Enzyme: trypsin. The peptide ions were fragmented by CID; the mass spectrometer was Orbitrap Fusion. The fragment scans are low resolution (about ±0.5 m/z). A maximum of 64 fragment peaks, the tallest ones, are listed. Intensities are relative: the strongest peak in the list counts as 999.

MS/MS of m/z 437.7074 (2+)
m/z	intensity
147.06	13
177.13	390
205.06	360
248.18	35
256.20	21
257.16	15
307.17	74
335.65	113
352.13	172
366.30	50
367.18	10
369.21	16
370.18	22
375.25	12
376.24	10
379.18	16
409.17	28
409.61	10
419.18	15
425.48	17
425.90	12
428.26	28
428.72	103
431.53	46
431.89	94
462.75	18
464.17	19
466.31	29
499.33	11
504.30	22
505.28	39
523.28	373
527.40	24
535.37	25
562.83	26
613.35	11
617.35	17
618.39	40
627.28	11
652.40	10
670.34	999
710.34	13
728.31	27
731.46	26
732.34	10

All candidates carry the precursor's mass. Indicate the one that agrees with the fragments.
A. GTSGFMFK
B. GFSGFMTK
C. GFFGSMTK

C, i.e. GFFGSMTK. b and y ions with a match: 4 for A, 9 for B and 12 for C.

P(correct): 0.99
Annotated peaks:
670.34	y6
177.13	a2
523.28	y5
205.06	b2
352.13	b3
335.65	y6^2
428.72	parent-H2O^2
505.28	y5-H2O
248.18	y2
466.31	y4
409.17	b4
728.31	b7